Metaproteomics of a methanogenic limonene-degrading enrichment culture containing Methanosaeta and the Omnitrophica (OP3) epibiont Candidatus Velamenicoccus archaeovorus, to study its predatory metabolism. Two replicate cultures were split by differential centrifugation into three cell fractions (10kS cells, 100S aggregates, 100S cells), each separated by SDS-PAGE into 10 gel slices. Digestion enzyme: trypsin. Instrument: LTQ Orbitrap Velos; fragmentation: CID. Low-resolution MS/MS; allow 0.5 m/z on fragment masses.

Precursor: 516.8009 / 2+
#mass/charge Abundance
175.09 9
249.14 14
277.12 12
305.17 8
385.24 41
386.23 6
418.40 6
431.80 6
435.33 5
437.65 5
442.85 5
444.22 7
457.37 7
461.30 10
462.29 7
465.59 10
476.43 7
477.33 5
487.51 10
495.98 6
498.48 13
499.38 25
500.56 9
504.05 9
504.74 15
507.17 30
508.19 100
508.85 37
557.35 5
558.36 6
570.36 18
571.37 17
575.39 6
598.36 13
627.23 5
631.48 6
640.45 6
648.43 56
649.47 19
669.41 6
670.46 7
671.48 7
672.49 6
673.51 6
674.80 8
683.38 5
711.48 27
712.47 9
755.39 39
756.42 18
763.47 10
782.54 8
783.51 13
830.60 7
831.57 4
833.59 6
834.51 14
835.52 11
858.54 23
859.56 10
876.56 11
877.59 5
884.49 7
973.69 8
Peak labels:
y1 +R	175.09
y3 +LF	435.33
y5 +NV	648.43
y6 +D	763.47
y7 +L	876.56
b3 +RLD	385.24
b4 +N	499.38
b5 +V	598.36
b6 +L	711.48
b7 +F	858.54
y2-NH3	305.17
y5-NH3	631.48
a5	570.36
a7	830.60
parent-H2O++	508.19
b3 13C	386.23
b4 13C	500.56
y5 13C	649.47
b6 13C	712.47
y7 13C	877.59
Possible sequences: {"RLDNVLFR": "almost certain"}
Mods: none
Theoretical neutral mass: 1031.5876 Da
Error: -0.4 ppm
Share of listed intensity explained: 48%
Order taken from the database: none